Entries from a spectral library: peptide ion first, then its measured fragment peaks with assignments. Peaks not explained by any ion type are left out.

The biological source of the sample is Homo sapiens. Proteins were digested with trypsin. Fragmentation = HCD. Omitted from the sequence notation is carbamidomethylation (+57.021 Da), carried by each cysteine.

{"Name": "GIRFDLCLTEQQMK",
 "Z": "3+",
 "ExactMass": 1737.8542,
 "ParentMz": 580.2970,
 "moz": [102.056,104.054,120.082,129.103,130.088,133.044,143.118,147.114,213.089,231.099,257.126,278.156,327.216,351.702,389.188,406.216,431.718,487.220,516.262,517.251,534.275,574.288,589.313,658.329,663.318,702.399,747.346,764.365,834.433,862.429,877.450,947.520,975.513],
 "rel_int": [8,11,20,14,12,51,12,17,11,8,10,19,8,14,11,11,11,8,11,14,19,9,67,10,44,66,7,100,11,64,43,11,10],
 "ann": ["imm. E","imm. M","imm. F","y1-H2O","y1-NH3","imm. C(cam)","a2","y1","internal TE-H2O","internal TE","internal QQ","y2","b3","b6++","y3-NH3","y3","b7++","internal TEQQ","y4-H2O","y4-NH3","y4","precursor-H2O+++","b5","b11-H2O++","y5","b6","y6-NH3","y6","a7","b7","y7","a8","b8"]}
Confidence in the match: very strong, 99%

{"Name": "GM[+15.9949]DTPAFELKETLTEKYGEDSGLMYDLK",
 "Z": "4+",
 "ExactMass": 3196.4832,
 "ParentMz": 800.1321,
 "moz": [120.082,129.103,130.087,136.076,141.066,147.113,169.098,189.088,205.065,217.083,256.094,260.198,316.165,320.092,357.142,375.226,421.140,538.290,669.331,759.868,784.134,784.381,870.437,926.466,960.143,998.492,1041.496,1046.497,1110.546,1227.564,1390.626],
 "rel_int": [10,48,6,19,19,26,10,10,38,25,14,43,6,19,11,12,27,16,17,6,18,17,6,100,15,45,15,18,9,34,27],
 "ann": ["imm. F","y1-H2O","y1-NH3","imm. Y","b2-CH4SO","y1","internal PA","internal DT-CO","b2","internal DT","b3-CH4SO","y2","internal PAF","b3","b4-CH4SO","y3","b4","y4","y5","y13++","precursor-CH4SO++++","precursor-CH4SO++++ isotope","y22+++","y8","y25+++","y26+++","y9","y18++","y19++","y11","y12"]}
Confidence in the match: very strong, 99%

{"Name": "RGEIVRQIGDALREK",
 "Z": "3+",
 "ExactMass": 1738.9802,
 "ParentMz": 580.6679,
 "moz": [101.071,112.087,129.102,130.086,143.118,147.113,171.113,185.129,343.173,356.216,411.733,420.249,456.256,554.294,555.323,562.812,574.664,574.993,598.327,599.347,616.377,654.873,694.402,699.417,788.426,792.447,822.456,901.506,1029.567],
 "rel_int": [4,3,6,3,9,4,3,3,5,15,3,3,5,3,7,51,23,100,5,3,25,3,4,5,9,7,5,5,4],
 "ann": ["imm. Q","imm. R-NH3","y1-H2O","y1-NH3","internal IG-CO","y1","internal IG","internal AL","b3","b6++","b7-NH3++","b7++","b4","b10-NH3++","b5","b10++","precursor-H2O+++","precursor-NH3+++","b11++","y5-NH3","y5","b12++","b6-NH3","y12++","y7","y14++","b7-NH3","y8","y9"]}
Confidence in the match: very strong, 99%

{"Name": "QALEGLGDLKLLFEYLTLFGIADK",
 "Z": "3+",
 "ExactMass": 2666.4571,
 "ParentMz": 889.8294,
 "moz": [120.081,129.103,136.076,147.113,172.108,182.093,200.104,243.134,262.141,277.120,295.177,296.161,300.156,313.188,333.178,424.220,425.206,442.231,446.261,482.227,503.284,560.824,584.340,594.327,595.314,612.334,650.353,763.437,766.372,864.484,879.458,883.824,942.557,977.568,1007.556,1028.576,1113.629,1121.626,1140.634,1178.148,1269.678,1416.742,1511.817,1529.823,1642.916],
 "rel_int": [24,36,25,12,30,20,38,14,24,18,12,31,20,41,47,19,8,12,11,24,61,15,9,11,13,8,73,44,25,100,23,15,9,52,9,13,20,18,49,17,39,50,9,25,17],
 "ann": ["imm. F","y1-H2O","imm. Y","y1","a2","b2-H2O","b2","internal LE","y2","internal FE","b3-H2O","b3-NH3","internal LEG","b3","y3","b4-H2O","b4-NH3","b4","y4","b5-NH3","y5","b11-H2O++","a6","b6-H2O","b6-NH3","b6","y6","y7","b8-H2O","y8","b9-H2O","precursor-H2O+++","y16++","y9","b10-H2O","y18++","y20++","b11-NH3","y10","y21++","y11","y12","y13-H2O","y13","y14"]}
Confidence in the match: very strong, 99%

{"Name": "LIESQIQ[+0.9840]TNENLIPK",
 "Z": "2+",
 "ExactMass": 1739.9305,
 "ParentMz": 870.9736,
 "moz": [129.103,130.087,147.113,198.088,199.181,215.139,216.098,226.155,227.140,227.176,242.151,243.135,244.093,244.166,311.172,327.130,329.182,338.210,341.220,345.141,356.216,357.252,425.241,443.249,458.224,471.224,543.312,553.301,554.278,571.308,584.383,684.397,827.464,911.477,928.507,1039.543,1057.555,1170.630,1385.707],
 "rel_int": [25,9,16,5,71,2,12,27,2,39,2,8,3,100,6,23,3,4,2,14,12,16,5,2,11,6,2,7,2,10,3,5,7,2,15,6,23,13,5],
 "ann": ["y1-H2O","y1-NH3","y1","internal SQ-H2O","a2","internal IE-CO","internal SQ","y2-H2O","y2-NH3","b2","internal QI","internal IE","internal NE","y2","internal SQI-H2O","internal ESQ-H2O","internal SQI","b3-H2O","internal NLI","internal ESQ","b3","y3","b4-H2O","b4","internal IESQ","internal NENL","a5","b5-H2O","b5-NH3","b5","y5","b6","y7","y8-NH3","y8","y9-H2O","y9","y10","y12"]}
Confidence in the match: very strong, 99%